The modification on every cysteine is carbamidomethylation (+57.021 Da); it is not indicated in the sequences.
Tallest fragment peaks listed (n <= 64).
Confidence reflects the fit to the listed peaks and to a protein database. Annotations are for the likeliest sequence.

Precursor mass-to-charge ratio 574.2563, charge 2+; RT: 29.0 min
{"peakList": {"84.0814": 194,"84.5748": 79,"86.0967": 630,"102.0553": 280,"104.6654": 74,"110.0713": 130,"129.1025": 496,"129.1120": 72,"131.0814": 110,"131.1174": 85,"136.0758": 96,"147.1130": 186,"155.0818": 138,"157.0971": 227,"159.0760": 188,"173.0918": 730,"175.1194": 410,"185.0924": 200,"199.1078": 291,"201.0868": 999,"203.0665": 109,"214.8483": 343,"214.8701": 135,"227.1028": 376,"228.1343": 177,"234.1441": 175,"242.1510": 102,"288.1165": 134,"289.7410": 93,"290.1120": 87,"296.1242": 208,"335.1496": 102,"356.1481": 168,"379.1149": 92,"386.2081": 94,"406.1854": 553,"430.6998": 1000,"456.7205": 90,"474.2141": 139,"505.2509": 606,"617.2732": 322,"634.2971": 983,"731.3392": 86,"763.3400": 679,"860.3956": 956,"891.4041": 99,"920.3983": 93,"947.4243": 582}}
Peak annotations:
Imm-E	102.0553
Imm-R	129.1120
int(SP-CO)	157.0971
a2+	173.0918
y1+	175.1194
int(SP)	185.0924
int(PE-CO)	199.1078
b2+	201.0868
int(PE)	227.1028
b3+	288.1165
y2+	335.1496
y3+	406.1854
y7++	430.6998
y8++	474.2141
y4+	505.2509
y5-NH3+	617.2732
y5+	634.2971
y6+	763.3400
y7+	860.3956
y8+	947.4243
Match: AESPEEVACR [firm, 99%]
Calculated monoisotopic mass: 1146.4975 Da | Explained intensity: 68% | Bonds covered: 8 of 9 | Neutral mass: 1146.498 Da | Order taken from the database: A1-E2

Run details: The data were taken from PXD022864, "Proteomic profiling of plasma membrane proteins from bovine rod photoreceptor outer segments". The study's record names Bos taurus and Mus musculus. Proteolytic enzyme: trypsin. Tandem mass spectra were obtained on Q Exactive HF by means of HCD fragmentation.